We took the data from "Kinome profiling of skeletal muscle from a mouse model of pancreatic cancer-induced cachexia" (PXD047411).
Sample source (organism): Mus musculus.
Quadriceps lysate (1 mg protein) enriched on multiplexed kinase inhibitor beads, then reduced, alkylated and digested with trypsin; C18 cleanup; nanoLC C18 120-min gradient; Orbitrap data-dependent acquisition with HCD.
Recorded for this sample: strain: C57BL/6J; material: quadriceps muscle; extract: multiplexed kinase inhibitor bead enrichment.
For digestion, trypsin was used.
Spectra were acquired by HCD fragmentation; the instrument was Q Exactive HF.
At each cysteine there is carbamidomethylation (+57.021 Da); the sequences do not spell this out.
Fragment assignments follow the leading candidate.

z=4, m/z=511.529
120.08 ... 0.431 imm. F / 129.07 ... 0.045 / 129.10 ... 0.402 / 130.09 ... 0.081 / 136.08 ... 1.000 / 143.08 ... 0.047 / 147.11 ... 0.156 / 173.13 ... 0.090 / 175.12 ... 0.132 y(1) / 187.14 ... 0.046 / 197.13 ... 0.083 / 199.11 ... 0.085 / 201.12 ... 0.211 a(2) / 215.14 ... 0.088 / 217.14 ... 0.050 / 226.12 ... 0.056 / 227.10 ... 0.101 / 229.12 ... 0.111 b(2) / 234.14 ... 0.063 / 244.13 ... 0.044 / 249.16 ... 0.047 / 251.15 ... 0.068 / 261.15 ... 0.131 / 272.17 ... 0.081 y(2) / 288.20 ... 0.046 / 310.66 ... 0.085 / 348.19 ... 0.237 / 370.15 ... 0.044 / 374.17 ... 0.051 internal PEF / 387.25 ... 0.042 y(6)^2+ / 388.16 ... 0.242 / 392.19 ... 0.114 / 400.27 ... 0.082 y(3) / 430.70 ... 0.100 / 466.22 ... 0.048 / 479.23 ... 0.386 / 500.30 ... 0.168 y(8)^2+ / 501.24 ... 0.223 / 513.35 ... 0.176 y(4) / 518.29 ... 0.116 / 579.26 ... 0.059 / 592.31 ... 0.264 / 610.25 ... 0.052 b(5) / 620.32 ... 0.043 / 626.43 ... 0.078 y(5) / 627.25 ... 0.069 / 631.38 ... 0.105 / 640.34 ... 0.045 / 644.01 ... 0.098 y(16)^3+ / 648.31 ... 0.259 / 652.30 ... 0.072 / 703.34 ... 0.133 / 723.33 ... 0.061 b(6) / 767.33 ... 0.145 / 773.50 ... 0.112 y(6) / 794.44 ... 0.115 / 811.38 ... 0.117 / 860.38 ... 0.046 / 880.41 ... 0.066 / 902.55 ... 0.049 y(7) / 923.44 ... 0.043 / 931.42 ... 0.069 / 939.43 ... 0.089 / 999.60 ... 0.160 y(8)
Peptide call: LN[+0.9840]EDHLLHAPEFIIKPR [very strong, 98%]
Mods: deamidation on N2
Calculated monoisotopic mass: 2042.0949 Da
Taxon: Mus musculus
Order taken from the database: E3-H5, L7-A9